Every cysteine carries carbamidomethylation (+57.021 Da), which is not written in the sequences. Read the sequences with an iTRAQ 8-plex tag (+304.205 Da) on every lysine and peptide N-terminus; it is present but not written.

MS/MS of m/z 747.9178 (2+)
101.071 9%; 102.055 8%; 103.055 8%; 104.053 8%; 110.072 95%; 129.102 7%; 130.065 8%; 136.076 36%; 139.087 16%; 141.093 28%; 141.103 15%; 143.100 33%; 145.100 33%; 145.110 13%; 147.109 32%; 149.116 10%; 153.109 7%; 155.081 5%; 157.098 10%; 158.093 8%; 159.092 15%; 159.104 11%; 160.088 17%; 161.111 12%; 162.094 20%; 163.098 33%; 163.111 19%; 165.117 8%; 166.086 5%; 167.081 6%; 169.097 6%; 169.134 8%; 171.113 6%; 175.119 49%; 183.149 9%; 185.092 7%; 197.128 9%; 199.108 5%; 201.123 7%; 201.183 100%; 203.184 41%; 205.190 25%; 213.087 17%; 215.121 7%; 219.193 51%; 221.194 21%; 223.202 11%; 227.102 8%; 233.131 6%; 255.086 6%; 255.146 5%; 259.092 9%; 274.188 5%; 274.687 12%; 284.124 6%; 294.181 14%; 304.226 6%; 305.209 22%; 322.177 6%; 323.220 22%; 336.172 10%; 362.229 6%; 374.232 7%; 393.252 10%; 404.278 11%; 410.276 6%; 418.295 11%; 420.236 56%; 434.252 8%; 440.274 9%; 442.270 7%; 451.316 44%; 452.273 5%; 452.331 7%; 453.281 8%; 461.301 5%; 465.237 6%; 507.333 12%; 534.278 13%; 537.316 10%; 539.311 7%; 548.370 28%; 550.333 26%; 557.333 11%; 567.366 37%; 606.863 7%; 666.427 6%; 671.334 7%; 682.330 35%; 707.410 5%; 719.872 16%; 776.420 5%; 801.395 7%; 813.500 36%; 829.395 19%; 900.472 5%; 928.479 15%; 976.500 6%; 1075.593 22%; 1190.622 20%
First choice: DFDFVPPVVR
How sure: near certain
Close rivals: none close
Formula: C64[13C]7H107N16[15N]O18 | Theoretical neutral mass: 1493.8185 Da | Matched intensity: 22% | Protein's organism: Homo sapiens | Order not fixed by the main ion series: F2-D3, P6-V8
Matched peaks: 158.093 y1-NH3; 175.119 y1; 274.188 y2; 294.181 internal-VPP; 393.252 internal-VPPV; 420.236 b1; 453.281 y4-NH3; 539.311 a2; 550.333 y5-NH3; 567.366 y5; 666.427 y6; 682.330 b3; 813.500 y7; 829.395 b4; 900.472 a5; 928.479 b5; 1075.593 y9

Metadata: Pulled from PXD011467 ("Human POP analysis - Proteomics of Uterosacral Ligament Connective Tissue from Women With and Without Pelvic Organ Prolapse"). The analysed material came from Homo sapiens. Experimental condition: material: uterosacral ligament connective tissue. Protein cleavage by trypsin. The experiment used Q Exactive as its mass spectrometer.